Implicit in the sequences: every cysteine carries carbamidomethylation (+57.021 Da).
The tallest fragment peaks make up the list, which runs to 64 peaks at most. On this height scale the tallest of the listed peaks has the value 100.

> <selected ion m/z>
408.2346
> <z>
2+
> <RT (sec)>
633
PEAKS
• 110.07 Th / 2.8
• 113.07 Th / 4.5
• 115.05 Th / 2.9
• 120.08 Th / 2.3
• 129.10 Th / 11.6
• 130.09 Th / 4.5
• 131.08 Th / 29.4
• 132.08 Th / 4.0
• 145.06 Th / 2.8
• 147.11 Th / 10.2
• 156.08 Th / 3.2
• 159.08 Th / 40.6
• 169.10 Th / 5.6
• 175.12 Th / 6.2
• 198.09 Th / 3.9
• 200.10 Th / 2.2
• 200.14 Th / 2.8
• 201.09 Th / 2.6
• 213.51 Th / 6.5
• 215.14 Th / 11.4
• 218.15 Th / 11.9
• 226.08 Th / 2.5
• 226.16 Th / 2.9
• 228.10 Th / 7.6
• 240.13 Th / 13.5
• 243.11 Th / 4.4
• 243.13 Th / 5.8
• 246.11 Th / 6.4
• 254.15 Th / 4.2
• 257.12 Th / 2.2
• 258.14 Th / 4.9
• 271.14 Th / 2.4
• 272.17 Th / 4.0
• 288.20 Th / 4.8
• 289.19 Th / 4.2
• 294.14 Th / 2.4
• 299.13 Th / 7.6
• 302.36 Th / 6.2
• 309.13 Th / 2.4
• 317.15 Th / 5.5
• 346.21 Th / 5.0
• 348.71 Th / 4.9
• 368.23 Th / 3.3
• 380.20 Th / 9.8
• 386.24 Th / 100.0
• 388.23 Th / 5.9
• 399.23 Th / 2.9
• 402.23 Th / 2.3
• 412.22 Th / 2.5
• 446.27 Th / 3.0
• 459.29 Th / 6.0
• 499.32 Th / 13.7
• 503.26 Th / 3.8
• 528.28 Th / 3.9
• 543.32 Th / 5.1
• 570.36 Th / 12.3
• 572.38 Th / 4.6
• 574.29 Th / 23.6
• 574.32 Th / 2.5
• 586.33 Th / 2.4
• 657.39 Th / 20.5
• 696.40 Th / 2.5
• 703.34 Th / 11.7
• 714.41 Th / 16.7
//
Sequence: TGSAIPAAK, 0.99
Mods: none
Intensity explained: 64%
Cleavages seen: 8 of 8
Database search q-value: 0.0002
Neutral mass: 814.455 Da
Order not shown by the fragments: none
Explained peaks: y4 (386.24), b2 (159.08), a2 (131.08), y7 (657.39), y8 (714.41), y5 (499.32), int. PAA (240.13), y6 (570.36), y2 (218.15), y1-H2O (129.10), y1 (147.11), b4-H2O (299.13), b3-H2O (228.10), b3 (246.11), int. PA (169.10), b4 (317.15), y8-H2O++ (348.71), y1-NH3 (130.09), y3 (289.19), y4-H2O (368.23), precursor-H2O++ (399.23), int. GS (145.06), y2-H2O (200.14), y8-H2O (696.40), b5-H2O (412.22)

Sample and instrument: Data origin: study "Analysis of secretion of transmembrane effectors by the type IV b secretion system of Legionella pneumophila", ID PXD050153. Sample: Legionella pneumophila. Enzyme: trypsin. Fragmentation: HCD; instrument: Q Exactive.